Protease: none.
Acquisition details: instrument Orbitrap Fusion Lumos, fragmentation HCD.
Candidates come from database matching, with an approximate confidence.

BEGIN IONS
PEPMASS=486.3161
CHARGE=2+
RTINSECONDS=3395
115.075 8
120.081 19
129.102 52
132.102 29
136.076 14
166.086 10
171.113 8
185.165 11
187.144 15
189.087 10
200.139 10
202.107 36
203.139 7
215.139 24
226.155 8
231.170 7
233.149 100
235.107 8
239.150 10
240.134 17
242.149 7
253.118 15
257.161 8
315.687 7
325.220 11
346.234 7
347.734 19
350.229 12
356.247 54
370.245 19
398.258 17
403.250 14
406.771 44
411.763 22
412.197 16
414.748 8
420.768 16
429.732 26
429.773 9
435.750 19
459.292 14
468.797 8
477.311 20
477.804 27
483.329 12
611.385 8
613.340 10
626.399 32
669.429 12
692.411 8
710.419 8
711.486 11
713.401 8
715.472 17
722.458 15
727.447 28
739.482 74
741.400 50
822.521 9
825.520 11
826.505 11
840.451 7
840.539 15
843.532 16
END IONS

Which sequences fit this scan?
- KQKAGLLTL (very high)

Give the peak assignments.
132.102 y1, 233.149 y2, 346.234 y3, 715.472 y7, 843.532 y8, 257.161 b2, 626.399 b6, 739.482 b7, 370.245 b7^2, 420.768 b8^2, 215.139 y2-H2O, 825.520 y8-H2O, 826.505 y8-NH3, 239.150 b2-H2O, 240.134 b2-NH3, 722.458 b7-NH3, 822.521 b8-H2O, 411.763 b8-H2O^2, 711.486 a7, 477.311 p-H2O^2, 477.804 p-NH3^2, 171.113 int GL, 200.139 int KA, 242.149 int AGL

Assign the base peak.
Peak m/z 233.149 -> y2: the last 2 residues (TL), charge 1+.